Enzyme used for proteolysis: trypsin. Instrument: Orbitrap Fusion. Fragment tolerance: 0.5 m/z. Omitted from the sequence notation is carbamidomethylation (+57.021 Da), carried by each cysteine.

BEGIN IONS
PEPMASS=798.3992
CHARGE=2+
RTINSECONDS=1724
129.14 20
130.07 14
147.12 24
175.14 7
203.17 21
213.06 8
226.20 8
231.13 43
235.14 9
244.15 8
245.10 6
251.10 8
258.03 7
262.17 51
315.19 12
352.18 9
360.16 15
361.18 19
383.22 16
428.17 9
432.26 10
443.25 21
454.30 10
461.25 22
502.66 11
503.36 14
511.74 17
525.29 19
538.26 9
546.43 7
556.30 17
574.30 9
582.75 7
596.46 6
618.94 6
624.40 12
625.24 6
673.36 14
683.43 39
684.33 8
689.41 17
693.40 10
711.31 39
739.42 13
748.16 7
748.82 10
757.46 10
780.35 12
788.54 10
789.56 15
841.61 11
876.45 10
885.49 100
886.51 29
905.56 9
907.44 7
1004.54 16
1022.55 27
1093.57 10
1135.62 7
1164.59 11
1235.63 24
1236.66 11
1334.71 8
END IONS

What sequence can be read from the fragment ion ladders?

For precursor m/z 798.3992 and charge 2+: neutral mass 1594.784 Da.

y ions in order from the C-terminus, measured from water plus a proton (19.018):
y1 147.12: +128.10 = K/Q
y2 262.17: +115.05 = D
y3 361.18: +99.01 = V
y4 432.26: +71.08 = A
y5 503.36: +71.10 = A
y? 689.41: +186.05 = possibly W, or A + D, or E + G, or S + V (order not shown)
y? 788.54: +99.13 = V
y? 885.49: +96.95 = P
y? 1022.55: +137.06 = H
y? 1135.62: +113.07 = L/I
y? 1236.66: +101.04 = T
What is left from the last y ion to MH+: 359.13 = residues not identified by this step

From a start of one proton (1.007), the b ions read from the N-terminal end:
b2 231.13: +230.12 = possibly D + D, or E + T, or M + V (order not shown)
b3 360.16: +129.03 = E
b4 461.25: +101.09 = T
b5 574.30: +113.05 = L/I
b6 711.31: +137.01 = H
b8 907.44: +196.13 = possibly P + V (order not shown)
b? 1093.57: +186.13 = possibly W, or A + D, or E + G, or S + V (order not shown)
b? 1164.59: +71.02 = A
b? 1235.63: +71.04 = A
b? 1334.71: +99.08 = V
From the last b ion to the whole peptide (MH+ - H2O): 243.07 = possibly D + K/Q, or E + N, or G + W, or R + S (order not shown)

So far the sequence reads [230.12 Da]ETLHPV[186.13 Da]AAVD(K/Q), with masses in place of the unread parts. L stands for leucine or isoleucine, which have the same mass.

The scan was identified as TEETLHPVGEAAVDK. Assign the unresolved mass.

- TE: calculated 230.090, observed 230.12
- GE: calculated 186.064, observed 186.13
Whole peptide: calculated 1594.784 Da, measured 1594.784.

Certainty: near certain, 99%
Peak labels: y9 (885.49); y2 (262.17); b2 (231.13); y13^2+ (683.43); b6 (711.31); y9 13C (886.51); y10 (1022.55); y1 (147.12); b12 (1235.63); b4 (461.25); b4-18 (443.25); a2 (203.17); y1-18 (129.14); y3 (361.18); y10^2+ (511.74); b5-18 (556.30); y7 (689.41); y10-18 (1004.54); b3 (360.16); precursor-18^2+ (789.56); y5 (503.36); y12 (1236.66); b11 (1164.59); y4 (432.26); y8 (788.54); b10 (1093.57); b8^2+ (454.30); b6-18 (693.40); b5 (574.30); b13 (1334.71); y2-18 (244.15); b2-18 (213.06); b8 (907.44); y14^2+ (748.16); a5 (546.43); b11^2+ (582.75); y11 (1135.62); y12^2+ (618.94)